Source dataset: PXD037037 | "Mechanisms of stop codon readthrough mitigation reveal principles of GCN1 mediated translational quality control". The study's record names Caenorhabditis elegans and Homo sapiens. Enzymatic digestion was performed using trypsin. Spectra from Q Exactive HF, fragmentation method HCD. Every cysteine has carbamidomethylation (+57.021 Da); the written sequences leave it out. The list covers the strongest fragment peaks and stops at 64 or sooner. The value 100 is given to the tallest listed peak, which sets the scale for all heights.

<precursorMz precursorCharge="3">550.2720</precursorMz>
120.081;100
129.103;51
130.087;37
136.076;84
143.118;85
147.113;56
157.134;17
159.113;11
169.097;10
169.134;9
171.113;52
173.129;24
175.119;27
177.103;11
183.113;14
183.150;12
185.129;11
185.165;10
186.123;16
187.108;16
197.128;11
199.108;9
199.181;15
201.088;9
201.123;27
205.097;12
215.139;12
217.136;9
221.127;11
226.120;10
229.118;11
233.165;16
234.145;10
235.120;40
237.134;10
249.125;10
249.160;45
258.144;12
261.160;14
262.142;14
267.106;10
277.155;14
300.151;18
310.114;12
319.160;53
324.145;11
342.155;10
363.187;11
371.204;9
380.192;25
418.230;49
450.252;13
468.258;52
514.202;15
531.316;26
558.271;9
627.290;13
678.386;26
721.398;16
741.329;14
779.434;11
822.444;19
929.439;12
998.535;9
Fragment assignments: 147.113 (y1), 262.142 (y2), 319.160 (y3), 418.230 (y4), 531.316 (y5), 678.386 (y6), 779.434 (y7), 205.097 (b2), 342.155 (b3), 514.202 (b5), 627.290 (b6), 741.329 (b7), 129.103 (y1-H2O), 130.087 (y1-NH3), 324.145 (b3-H2O), 177.103 (a2), 310.114 (HGD internal), 120.081 (immonium F)
Peptide: GFHGDLNETFLVGDK
Conf.: 99%
PTMs: none
Molecular formula: C74H109N19O24
Precursor mass error: +3.0 ppm
Matched intensity: 37%
Observed mass: 1647.794 Da